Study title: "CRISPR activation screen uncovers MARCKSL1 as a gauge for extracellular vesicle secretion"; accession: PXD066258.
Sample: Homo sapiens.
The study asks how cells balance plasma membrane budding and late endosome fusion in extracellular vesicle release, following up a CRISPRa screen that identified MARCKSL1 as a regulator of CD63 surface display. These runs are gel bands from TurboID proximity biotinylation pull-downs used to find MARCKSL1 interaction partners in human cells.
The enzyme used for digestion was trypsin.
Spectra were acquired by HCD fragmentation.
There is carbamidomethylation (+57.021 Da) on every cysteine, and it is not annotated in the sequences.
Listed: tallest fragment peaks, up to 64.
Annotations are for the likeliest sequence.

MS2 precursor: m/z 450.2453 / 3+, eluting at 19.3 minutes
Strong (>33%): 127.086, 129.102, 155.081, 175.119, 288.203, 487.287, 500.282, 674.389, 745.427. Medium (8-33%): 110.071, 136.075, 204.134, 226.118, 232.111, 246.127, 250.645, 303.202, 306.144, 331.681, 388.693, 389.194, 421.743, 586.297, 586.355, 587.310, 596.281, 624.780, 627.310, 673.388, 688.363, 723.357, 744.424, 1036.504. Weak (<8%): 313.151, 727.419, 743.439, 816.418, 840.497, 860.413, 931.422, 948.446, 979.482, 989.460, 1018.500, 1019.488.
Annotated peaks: 175.119 y1 +R, 288.203 y2 +L, 500.282 y4 +PD, 250.645 y4++, 587.310 y5 +S, 688.363 y6 +T, 816.418 y7 +Q, 979.482 y8 +Y, 1036.504 y9 +G, 1018.500 y9-H2O, 136.075 Y immonium
ID: IAKGYQTSPDLR
Confidence in the match: near certain
Mods: none
Elemental formula: C59H97N17O19
Theoretical neutral mass: 1347.7147 Da
Bonds covered: 8 of 11
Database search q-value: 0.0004
Source protein: Dedicator of cytokinesis protein 7 (DOCK7, Q96N67)
Protein's organism: Homo sapiens
Order taken from the database: I1-K3, P9-D10